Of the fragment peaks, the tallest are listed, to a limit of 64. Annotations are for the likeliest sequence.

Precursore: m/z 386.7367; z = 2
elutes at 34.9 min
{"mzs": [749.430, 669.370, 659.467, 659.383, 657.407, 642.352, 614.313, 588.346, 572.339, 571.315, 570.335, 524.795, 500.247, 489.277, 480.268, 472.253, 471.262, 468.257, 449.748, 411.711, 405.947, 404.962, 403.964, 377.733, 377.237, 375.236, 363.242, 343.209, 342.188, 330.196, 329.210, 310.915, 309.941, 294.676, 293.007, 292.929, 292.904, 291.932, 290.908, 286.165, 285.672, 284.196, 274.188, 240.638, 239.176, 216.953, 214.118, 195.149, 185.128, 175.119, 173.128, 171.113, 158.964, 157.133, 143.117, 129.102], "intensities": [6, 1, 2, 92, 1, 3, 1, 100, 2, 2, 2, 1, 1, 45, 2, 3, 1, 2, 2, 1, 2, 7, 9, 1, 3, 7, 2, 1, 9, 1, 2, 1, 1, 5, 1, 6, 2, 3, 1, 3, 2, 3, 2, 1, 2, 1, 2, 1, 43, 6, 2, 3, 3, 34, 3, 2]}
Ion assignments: 143.117 = internal-AV-CO, 157.133 = a2, 171.113 = internal-AV, 175.119 = y1, 185.128 = b2, 214.118 = internal-VN, 274.188 = y2, 284.196 = b3, 285.672 = y5-H2O^2, 286.165 = y5-NH3^2, 294.676 = y5^2, 330.196 = y6^2, 375.236 = y3, 377.733 = prec-H2O^2, 472.253 = y4-NH3, 489.277 = y4, 570.335 = y5-H2O, 571.315 = y5-NH3, 588.346 = y5, 642.352 = y6-NH3, 659.383 = y6
Shortlist:
1) IAVNTVR: 0.99
Modifications: none; Error: -1.9 ppm; Matched intensity: 81%; Cleavages seen: 6 of 6; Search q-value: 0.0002; Source protein: Deadenylation-dependent mRNA-decapping factor pdc2 (pdc2, O42958); Residues the ladder does not order: none

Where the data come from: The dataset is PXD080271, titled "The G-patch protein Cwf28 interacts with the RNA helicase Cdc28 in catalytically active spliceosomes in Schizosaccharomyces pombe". The sample analysed here came from Schizosaccharomyces pombe. Cleaved with trypsin. Fragmentation was carried out by HCD, with LTQ Orbitrap Elite as the instrument.